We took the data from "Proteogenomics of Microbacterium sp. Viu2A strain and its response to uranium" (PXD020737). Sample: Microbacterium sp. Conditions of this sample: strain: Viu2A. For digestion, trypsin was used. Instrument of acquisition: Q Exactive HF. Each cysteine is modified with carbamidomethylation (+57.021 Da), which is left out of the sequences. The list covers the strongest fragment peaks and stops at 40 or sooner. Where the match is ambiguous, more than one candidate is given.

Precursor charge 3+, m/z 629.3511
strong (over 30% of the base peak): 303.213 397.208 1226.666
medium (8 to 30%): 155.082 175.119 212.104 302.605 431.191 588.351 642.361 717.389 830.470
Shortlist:
#1 QTAFLVPGLEIEVADKR: 90%
Mods: none
Intensity explained: 95%
Bond coverage: 6 of 16
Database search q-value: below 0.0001
Precursor neutral mass: 1885.031 Da
Order not fixed by the main ion series: Q1-V6, P7-E10, V13-D15
Peak labels: 175.119 y1, 303.213 y2, 588.351 y5, 717.389 y6, 830.470 y7, 1226.666 y11, 212.104 b2-H2O, 431.191 b4-NH3, 642.361 b6-H2O, 155.082 int. PG, 397.208 int. PGLE